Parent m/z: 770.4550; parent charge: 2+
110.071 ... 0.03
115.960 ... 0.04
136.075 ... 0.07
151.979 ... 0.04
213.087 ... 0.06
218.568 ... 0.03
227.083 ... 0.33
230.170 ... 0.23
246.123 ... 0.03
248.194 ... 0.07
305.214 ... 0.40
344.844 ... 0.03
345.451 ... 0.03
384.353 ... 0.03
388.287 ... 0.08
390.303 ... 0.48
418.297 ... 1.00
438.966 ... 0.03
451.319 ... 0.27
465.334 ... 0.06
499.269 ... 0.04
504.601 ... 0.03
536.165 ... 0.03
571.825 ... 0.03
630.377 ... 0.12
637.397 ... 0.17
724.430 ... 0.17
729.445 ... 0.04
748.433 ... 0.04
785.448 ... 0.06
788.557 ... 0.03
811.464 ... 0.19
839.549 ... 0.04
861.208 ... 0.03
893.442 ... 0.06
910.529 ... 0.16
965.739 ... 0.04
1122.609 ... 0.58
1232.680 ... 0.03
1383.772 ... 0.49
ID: [+304.2071]-IPDVSSWK[+304.2071]
How sure: near certain
Alternative assignments: none close
Molecular formula: C59[13C]14H116N12[15N]4O19; Monoisotopic mass: 1538.8954 Da; Error: +0.0 ppm; Share of listed intensity explained: 64%; Backbone bonds with an ion: 6 of 7; Measured neutral mass: 1538.895 Da
Ion assignments: 213.09 int PD | 305.21 intact tag | 390.30 a1+ | 418.30 b1+ | 451.32 y1+ | 630.38 b3+ | 637.40 y2+ | 724.43 y3+ | 729.45 b4+ | 811.46 y4+ | 910.53 y5+ | 1122.61 y7+

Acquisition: The digestion used trypsin. Spectra were acquired on Orbitrap Exploris 480. Note that fragments of known charge are reported as if singly charged.